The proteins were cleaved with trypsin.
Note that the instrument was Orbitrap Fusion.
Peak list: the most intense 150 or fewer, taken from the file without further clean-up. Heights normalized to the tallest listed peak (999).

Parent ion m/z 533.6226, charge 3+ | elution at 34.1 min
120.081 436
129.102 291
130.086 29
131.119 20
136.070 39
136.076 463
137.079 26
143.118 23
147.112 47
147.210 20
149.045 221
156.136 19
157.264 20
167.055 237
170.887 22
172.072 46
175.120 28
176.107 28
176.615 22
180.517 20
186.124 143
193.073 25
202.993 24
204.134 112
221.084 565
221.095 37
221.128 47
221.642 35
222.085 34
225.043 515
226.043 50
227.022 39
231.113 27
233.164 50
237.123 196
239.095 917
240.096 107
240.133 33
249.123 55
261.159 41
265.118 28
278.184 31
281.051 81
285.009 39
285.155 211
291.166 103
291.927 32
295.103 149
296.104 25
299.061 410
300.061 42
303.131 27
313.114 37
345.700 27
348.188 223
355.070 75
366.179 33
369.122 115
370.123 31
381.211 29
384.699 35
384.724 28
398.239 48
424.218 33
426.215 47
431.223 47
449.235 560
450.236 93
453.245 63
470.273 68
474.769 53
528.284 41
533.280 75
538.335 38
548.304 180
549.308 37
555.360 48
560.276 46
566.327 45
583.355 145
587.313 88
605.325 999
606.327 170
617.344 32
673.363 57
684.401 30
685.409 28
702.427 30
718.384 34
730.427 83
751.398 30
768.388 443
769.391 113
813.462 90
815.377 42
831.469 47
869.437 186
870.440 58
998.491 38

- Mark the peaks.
  147.112: y(1)
204.134: y(2)
291.166: y(3)
348.188: y(4)
449.235: y(5)
548.304: y(6)
605.325: y(7)
768.388: y(8)
384.699: y(8)^2
869.437: y(9)
186.124: b(2)
470.273: b(5)
583.355: b(6)
730.427: b(7)
831.469: b(8)
129.102: y(1)-18
130.086: y(1)-17
431.223: y(5)-18
587.313: y(7)-18
426.215: y(9)-18^2
998.491: y(10)-18
453.245: b(5)-17
566.327: b(6)-17
813.462: b(8)-18
555.360: a(6)
702.427: a(7)
172.072: int NG
221.128: int FT-28
231.113: int FT-18
233.164: int LF-28
237.123: int TY-28
249.123: int FT
261.159: int LF
265.118: int TY
285.155: int NGL
303.131: int TGSG
398.239: int NGLL
120.081: immonium F
136.076: immonium Y
137.079: immonium Y+i
450.236: y(5)+i
549.308: y(6)+i
606.327: y(7)+i
769.391: y(8)+i
870.440: y(9)+i

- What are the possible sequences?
  GKNGLLFTYGVTGSGK - high

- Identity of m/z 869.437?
  mz=869.437; ion=y(9); description=the last 9 residues (TYGVTGSGK), charge 1+